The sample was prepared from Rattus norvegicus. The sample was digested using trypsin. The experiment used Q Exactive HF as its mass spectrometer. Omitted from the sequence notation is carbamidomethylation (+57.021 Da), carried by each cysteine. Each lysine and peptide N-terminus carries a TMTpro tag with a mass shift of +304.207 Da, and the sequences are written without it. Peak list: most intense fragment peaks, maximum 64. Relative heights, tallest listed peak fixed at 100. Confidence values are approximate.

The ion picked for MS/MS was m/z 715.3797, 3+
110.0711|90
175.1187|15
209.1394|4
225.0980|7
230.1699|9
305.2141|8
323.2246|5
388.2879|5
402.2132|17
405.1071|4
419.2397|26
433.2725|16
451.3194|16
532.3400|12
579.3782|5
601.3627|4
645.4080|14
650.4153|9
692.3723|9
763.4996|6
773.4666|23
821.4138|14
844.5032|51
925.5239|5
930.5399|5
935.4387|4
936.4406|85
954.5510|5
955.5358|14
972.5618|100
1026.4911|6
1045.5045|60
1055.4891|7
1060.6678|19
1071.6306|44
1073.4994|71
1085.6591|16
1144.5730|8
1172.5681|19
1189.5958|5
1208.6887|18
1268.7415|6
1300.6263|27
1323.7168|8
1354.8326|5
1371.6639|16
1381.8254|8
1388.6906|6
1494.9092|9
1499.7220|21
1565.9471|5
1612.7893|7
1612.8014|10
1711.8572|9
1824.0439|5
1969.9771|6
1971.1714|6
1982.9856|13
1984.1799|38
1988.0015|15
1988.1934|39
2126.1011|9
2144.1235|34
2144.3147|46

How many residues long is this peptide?
The peptide has 15 residues.

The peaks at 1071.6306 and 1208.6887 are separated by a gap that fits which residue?
It works out to 137.0581, which fits histidine (H) (residue mass 137.0589).

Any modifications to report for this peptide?
None to report.

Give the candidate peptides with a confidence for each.
1. QVCEDHVQAQILPFR, almost certain

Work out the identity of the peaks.
972.5618 -> y8; 110.0711 -> immonium H; 936.4406 -> b5; 1073.4994 -> b6; 1045.5045 -> a6; 844.5032 -> y7; 1071.6306 -> y9; 2144.1235 -> p; 1300.6263 -> b8; 419.2397 -> y3; 773.4666 -> y6; 1499.7220 -> b10; 1172.5681 -> b7; 1208.6887 -> y10; 402.2132 -> y3-NH3; 1371.6639 -> b9; 433.2725 -> b1; 175.1187 -> y1; 821.4138 -> b4; 645.4080 -> y5; 955.5358 -> y8-NH3; 532.3400 -> b2; 1612.8014 -> b11; 692.3723 -> b3; 1711.8572 -> y14; 305.2141 -> cleaved tag; 1144.5730 -> a7; 1323.7168 -> y11; 1055.4891 -> b6-H2O; 1612.7893 -> y13; 405.1071 -> int. CED
Likely co-fragmented peptide: SNFKPSLLAQK (3+), giving 451.3194 -> y1; 579.3782 -> y2; 650.4153 -> y3; 763.4996 -> y4; 1060.6678 -> y7; 1085.6591 -> b4